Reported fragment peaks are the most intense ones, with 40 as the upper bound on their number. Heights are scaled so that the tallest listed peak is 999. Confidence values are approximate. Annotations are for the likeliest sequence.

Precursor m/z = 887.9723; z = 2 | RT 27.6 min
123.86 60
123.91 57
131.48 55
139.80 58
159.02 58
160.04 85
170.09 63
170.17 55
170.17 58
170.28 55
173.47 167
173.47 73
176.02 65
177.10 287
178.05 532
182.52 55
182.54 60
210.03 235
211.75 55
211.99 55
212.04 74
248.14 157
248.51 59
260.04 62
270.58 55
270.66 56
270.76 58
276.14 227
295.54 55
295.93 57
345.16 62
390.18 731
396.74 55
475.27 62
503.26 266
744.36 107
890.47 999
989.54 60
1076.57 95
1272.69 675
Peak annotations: y8 (890.47), y9 +V (989.54), y10 +S (1076.57), y12 +PV (1272.69), b2 +[Carbamidomethyl]-FA (276.14), b3 +N (390.18), b4 +L (503.26), a1 (177.10), a2 (248.14), a4 (475.27)
First choice: [Carbamidomethyl]-FANLPVSVPPSYEAVK
How sure: weak
Measured neutral mass: 1773.930 Da

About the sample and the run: The sample was taken from Candidatus Kuenenia stuttgartensis. Experimental condition: run type: fraction series; strain: CSTR1; material: cell extract; extract: size exclusion fraction F17 (0.5 mL); fraction: F17. The digesting enzyme was trypsin. How were the spectra acquired? On Orbitrap Fusion, using HCD.